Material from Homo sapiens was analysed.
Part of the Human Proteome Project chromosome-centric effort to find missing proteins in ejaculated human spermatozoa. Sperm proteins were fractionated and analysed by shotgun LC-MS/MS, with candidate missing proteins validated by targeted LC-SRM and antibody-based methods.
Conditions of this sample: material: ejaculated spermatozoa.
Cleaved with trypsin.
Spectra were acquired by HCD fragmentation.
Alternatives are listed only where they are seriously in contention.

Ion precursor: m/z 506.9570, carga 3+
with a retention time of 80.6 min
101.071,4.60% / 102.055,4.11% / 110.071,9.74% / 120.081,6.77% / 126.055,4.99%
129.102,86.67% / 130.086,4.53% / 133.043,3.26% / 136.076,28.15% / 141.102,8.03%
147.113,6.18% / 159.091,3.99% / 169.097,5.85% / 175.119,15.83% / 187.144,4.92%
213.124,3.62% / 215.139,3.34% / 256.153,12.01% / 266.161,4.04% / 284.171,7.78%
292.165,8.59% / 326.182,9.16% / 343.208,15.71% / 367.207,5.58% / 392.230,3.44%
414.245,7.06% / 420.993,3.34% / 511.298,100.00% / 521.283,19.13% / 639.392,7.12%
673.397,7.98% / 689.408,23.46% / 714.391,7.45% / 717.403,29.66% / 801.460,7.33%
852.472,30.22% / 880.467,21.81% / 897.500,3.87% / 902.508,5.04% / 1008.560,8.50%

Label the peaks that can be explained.
175.119 → y1
343.208 → y3
414.245 → y4
511.298 → y5
256.153 → y5^2
639.392 → y6
367.207 → b3
521.283 → b5
717.403 → b7
880.467 → b8
1008.560 → b9
326.182 → y3-17
689.408 → a7
852.472 → a8
141.102 → int(PA-28)
169.097 → int(PA)
292.165 → int(YK)
101.071 → imm. Q
136.076 → imm. Y

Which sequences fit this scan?
[Gln->pyro-Glu]-QVRPGPVYKPAPAR, 0.99

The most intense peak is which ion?
Peak m/z 511.298 -> y5: the last 5 residues (PAPAR), charge 1+.

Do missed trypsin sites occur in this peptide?
No.

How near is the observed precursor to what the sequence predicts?
Theoretical m/z 506.9562; mass error +1.6 ppm.

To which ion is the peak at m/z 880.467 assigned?
m/z 880.467 is due to b8, that is, the first 8 residues (QVRPGPVY), charge 1+.